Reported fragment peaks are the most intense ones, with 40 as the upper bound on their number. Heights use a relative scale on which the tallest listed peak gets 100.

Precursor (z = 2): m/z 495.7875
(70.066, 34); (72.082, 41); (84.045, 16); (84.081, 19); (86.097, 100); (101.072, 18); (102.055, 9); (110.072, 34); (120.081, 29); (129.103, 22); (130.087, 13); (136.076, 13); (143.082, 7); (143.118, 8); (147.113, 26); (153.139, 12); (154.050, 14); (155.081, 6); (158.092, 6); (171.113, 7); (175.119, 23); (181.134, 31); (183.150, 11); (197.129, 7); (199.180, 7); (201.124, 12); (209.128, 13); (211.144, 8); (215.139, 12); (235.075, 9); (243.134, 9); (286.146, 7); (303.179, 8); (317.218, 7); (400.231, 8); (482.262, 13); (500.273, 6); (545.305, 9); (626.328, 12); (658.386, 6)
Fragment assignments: [(147.113, "y1 +K"), (317.218, "y3 +GL"), (235.075, "b2 +SM(ox)"), (129.103, "y1-18"), (130.087, "y1-17"), (72.082, "imm. V"), (84.081, "imm. K-17"), (86.097, "imm. L/I")]
First choice: SM(ox)LNVIGLK
Confidence in the match: 90%
PTMs: oxidation on M2 | Formula: C43H79N11O13S | Calculated monoisotopic mass: 989.5580 Da | Mass error: +2.5 ppm | Intensity explained: 36% | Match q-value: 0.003 | From protein: Exportin-T (xpo-3, W6RQY2) | Location: 410-418 | Taxon: Caenorhabditis elegans

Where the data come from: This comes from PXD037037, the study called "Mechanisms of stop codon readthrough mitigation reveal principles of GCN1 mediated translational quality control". The study covers Caenorhabditis elegans and Homo sapiens. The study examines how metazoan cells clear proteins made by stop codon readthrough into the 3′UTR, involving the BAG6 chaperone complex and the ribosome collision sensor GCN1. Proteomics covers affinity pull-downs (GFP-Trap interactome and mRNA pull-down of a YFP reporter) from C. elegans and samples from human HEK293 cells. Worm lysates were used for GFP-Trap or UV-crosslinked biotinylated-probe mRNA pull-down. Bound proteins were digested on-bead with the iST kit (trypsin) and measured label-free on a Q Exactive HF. Proteins were proteolysed with trypsin. The mass spectrometer used was Q Exactive HF, with HCD as the fragmentation method.